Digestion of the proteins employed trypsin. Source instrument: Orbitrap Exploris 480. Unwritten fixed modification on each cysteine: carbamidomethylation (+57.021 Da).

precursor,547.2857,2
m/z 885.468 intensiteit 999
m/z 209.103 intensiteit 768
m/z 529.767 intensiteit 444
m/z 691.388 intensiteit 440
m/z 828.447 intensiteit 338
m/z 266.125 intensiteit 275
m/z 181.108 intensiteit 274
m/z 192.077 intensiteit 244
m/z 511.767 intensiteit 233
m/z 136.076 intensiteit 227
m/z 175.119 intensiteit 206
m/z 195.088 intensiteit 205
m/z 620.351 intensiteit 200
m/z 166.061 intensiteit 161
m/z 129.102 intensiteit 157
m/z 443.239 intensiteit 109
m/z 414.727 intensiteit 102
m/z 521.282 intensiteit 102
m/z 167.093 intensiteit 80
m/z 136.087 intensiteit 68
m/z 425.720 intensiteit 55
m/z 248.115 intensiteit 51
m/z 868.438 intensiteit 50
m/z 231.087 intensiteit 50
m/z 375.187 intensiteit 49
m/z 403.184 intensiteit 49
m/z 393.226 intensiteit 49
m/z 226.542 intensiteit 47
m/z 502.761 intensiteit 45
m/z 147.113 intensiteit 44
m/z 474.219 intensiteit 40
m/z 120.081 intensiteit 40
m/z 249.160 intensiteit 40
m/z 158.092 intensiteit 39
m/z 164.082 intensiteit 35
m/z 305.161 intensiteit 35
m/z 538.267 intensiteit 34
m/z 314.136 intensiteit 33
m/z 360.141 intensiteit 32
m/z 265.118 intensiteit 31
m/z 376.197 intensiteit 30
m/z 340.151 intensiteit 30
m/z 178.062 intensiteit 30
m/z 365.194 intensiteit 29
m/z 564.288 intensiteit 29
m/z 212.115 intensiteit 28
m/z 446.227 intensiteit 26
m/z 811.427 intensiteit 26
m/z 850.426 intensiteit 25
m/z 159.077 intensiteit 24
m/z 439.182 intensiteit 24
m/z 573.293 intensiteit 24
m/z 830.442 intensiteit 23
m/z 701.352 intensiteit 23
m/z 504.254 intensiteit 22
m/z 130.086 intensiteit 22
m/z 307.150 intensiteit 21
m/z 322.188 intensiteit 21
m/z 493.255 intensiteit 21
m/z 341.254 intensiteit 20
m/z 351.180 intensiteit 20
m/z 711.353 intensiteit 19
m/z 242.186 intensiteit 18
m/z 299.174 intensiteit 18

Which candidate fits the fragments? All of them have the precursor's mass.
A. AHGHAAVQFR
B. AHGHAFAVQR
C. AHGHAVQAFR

The answer is C. Matched b and y ions stand at 13 for A, 12 for B and 18 for C.

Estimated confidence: 99%
Explained peaks:
175.119  y1
322.188  y2
393.226  y3
521.282  y4
620.351  y5
691.388  y6
828.447  y7
414.727  y7^2+
885.468  y8
443.239  y8^2+
511.767  y9^2+
209.103  b2
266.125  b3
403.184  b4
474.219  b5
573.293  b6
701.352  b7
351.180  b7^2+
158.092  y1-NH3
305.161  y2-NH3
376.197  y3-NH3
504.254  y4-NH3
811.427  y7-NH3
868.438  y8-NH3
248.115  b3-H2O
181.108  a2
375.187  a4
446.227  a5
167.093  internal-HG-CO
195.088  internal-HG
299.174  internal-AVQ
365.194  internal-GHAV
120.081  imm. F